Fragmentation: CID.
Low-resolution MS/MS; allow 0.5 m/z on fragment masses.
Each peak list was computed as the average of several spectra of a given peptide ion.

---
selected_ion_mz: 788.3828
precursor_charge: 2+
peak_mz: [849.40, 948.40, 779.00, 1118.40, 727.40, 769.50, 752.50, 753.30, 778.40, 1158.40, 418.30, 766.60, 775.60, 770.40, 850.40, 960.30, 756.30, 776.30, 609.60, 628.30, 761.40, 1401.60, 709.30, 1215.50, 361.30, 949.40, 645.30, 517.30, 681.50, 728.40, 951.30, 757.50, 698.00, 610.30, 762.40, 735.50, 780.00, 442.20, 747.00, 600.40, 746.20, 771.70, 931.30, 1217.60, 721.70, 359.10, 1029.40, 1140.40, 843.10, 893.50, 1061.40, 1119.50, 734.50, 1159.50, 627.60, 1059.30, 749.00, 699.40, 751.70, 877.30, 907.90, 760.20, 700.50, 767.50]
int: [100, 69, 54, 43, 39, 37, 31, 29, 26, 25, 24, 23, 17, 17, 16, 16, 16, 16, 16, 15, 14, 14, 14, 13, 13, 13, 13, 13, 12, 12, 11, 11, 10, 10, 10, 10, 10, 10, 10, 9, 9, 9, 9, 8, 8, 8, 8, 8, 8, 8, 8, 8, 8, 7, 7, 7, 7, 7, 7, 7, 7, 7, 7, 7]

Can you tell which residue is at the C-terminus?
Arginine, symbol R.

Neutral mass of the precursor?
Neutral mass = 2 × (m/z − 1.00728) = 1574.751 Da.

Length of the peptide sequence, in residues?
It has 15 residues.

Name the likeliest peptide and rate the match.
GWDVGIVGM(ox)QVGGER 0.99

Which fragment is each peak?
ion	m/z
y3 +GER	361.30
y4 +G	418.30
y5 +V	517.30
y6 +Q	645.30
y8 +GM(ox)	849.40
y9 +V	948.40
y10 +I	1061.40
y11 +G	1118.40
y12 +V	1217.60
y12^2	609.60
y14^2 +WD	760.20
b3 +GWD	359.10
b6 +VGI	628.30
b7 +V	727.40
b9 +GM(ox)	931.30
b10 +Q	1059.30
b11 +V	1158.40
b12 +G	1215.50
b14 +GE	1401.60
b6-H2O	610.30
b7-H2O	709.30
b11-H2O	1140.40
a7	699.40
a6 or y12-H2O^2	600.40
prec-H2O^2	779.00
b7 M+1	728.40
y8 M+1	850.40
y9 M+1	949.40
y11 M+1	1119.50
b11 M+1	1159.50

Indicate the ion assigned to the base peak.
The ion observed at m/z 849.40 is y8. It represents the last 8 residues (GMQVGGER), charge 1+.

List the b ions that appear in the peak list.
b3, b6, b7, b9, b10, b11, b12 and b14.

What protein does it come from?
Probable peptidyl-prolyl cis-trans isomerase C27F1.06c (SPAC27F1.06c, Q10175), residues 314 to 328.

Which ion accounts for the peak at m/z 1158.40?
The peak at m/z 1158.40 belongs to b11, i.e. the first 11 residues (GWDVGIVGMQV), charge 1+.